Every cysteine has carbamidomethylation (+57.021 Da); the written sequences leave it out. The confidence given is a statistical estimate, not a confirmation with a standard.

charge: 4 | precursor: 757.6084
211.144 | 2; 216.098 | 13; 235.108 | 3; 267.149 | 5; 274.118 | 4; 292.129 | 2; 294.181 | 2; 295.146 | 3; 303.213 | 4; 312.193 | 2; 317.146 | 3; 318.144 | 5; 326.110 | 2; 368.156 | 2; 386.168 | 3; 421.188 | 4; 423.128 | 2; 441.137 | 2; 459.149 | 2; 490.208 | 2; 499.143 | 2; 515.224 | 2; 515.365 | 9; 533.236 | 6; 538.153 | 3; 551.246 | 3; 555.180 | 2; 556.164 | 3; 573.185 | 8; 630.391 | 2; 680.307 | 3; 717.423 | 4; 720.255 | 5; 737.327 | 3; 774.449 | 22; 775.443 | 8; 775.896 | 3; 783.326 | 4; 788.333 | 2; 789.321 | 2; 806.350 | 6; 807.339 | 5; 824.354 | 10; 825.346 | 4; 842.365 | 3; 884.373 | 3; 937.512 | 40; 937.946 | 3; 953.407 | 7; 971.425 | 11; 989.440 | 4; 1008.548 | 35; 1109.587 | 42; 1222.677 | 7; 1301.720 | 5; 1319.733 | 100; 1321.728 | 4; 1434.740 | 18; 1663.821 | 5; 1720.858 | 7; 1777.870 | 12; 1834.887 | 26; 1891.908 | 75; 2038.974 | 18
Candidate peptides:
* SQTSFFGSFFGGGGNDDPLTAYGSDLVKR [very strong]
PTMs: none
Precursor error: -0.0 ppm
Bond coverage: 21 of 28
Protein match: Linoleate diol synthase (SMACR_09193, A0A8S9A3N1)
Position in protein: 885-913
Organism: Sordaria macrospora
Neutral mass: 3026.404 Da
Peak annotations: 211.14 [internal-PL], 216.10 [b2], 235.11 [internal-SF], 267.15 [internal-FF-CO], 274.12 [internal-FGS-H2O], 292.13 [internal-FGS], 294.18 [internal-PLT-H2O], 295.15 [internal-FF], 303.21 [y2], 312.19 [internal-PLT], 317.15 [b3], 386.17 [b4-H2O], 515.37 [y4], 533.24 [b5-H2O], 551.25 [b5], 630.39 [y5], 680.31 [b6-H2O], 717.42 [y6], 737.33 [b7-H2O], 774.45 [y7], 824.35 [b8-H2O], 825.35 [b8-NH3], 842.37 [b8], 937.51 [y8], 937.95 [y19-NH3++], 971.43 [b9-H2O], 989.44 [b9], 1008.55 [y9], 1109.59 [y10], 1222.68 [y11], 1301.72 [y12-H2O], 1319.73 [y12], 1434.74 [y13], 1663.82 [y15], 1720.86 [y16], 1777.87 [y17], 1834.89 [y18], 1891.91 [y19], 2038.97 [y20]

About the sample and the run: Derived from Sordaria macrospora. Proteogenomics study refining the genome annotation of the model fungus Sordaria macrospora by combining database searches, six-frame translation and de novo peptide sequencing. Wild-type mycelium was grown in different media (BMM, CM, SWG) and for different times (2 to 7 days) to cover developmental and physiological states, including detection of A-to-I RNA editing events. Experimental condition: strain: R19027 (wild type); genotype: wild type; genome: PRJNA391581; material: mycelium; time: 7 days; medium: BMM liquid medium; method: trypsin digestion, pH 8. Proteins were digested with trypsin.